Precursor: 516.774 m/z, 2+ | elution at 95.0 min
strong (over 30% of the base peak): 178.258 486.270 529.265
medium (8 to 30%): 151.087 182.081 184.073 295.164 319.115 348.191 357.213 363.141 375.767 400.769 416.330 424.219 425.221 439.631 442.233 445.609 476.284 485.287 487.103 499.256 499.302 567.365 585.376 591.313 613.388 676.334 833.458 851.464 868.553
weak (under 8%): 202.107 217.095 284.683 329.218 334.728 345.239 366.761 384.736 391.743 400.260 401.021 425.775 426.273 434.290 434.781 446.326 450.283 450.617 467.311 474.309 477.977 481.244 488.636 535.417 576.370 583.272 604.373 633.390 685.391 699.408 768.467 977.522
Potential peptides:
#1 ATALFSFLY [firm, 98%]
Modified residues: none
Chemical formula: C52H73N9O13
Share of listed intensity explained: 40%
Bonds covered: 5 of 8
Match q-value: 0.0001
Protein match: E3 ubiquitin-protein ligase HUWE1 (HUWE1, Q7Z6Z7)
Organism: Homo sapiens
Observed mass: 1031.533 Da
Order not fixed by the main ion series: A1-L4
Assigned peaks:
mz,ion
529.265,y4
486.270,b5-H2O
851.464,b8
442.233,y3
676.334,y5
591.313,b6
295.164,y2
182.081,y1
357.213,b4
348.191,internal LFS
833.458,b8-H2O
329.218,a4

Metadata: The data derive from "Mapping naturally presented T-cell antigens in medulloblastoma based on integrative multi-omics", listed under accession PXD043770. Organism of origin: Homo sapiens. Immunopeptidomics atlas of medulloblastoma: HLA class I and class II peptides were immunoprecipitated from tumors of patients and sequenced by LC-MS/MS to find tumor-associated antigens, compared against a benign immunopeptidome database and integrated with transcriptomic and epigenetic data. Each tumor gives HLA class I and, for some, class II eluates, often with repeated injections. Conditions of this sample: material: brain tumor tissue; clinical group: medulloblastoma; extract: HLA class I immunoprecipitation (W6/32). No protease was used to prepare these peptides. Measured on Orbitrap Fusion Lumos (CID).